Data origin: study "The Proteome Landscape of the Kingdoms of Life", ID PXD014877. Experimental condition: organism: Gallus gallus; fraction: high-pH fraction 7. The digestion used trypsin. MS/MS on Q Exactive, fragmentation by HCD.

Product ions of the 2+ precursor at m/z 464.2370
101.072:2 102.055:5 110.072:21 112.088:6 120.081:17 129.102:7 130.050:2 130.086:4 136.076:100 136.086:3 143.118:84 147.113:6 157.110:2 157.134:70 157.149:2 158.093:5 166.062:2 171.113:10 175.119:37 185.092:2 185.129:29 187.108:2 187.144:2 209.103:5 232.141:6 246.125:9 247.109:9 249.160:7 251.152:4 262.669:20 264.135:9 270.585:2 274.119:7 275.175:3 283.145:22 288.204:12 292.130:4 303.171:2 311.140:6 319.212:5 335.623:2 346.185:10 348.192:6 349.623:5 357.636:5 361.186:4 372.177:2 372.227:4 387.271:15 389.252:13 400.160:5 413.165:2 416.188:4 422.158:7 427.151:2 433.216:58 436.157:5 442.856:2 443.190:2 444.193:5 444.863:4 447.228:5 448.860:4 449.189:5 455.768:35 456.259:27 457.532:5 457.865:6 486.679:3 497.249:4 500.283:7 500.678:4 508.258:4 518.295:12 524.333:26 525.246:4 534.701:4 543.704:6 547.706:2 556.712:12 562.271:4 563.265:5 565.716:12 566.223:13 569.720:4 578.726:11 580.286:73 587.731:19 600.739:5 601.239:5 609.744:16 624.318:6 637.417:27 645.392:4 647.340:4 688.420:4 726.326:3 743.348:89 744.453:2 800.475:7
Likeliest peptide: ALYFSGNR
ID confidence: firm
Molecular formula: C42H62N12O12; Mass error: -1.7 ppm; Intensity explained: 46%; Bond coverage: 5 of 7; From protein: Selenoprotein O (SELENOO, A0A8V0X2T6); Residues: 111-118; Protein's organism: Gallus gallus; Observed mass: 926.459 Da; Termini: one end was not made by the enzyme; Order not shown by the fragments: A1-L2, G6-N7
Peak annotations:
175.119,y1
346.185,y3
433.216,y4
580.286,y5
743.348,y6
372.177,y6++
185.129,b2
348.192,b3
157.110,y1-H2O
158.093,y1-NH3
416.188,y4-NH3
562.271,y5-H2O
726.326,y6-NH3
157.134,a2
274.119,internal FSG-H2O
283.145,internal YF-CO
292.130,internal FSG
311.140,internal YF
112.088,immonium R-NH3
120.081,immonium F
136.076,immonium Y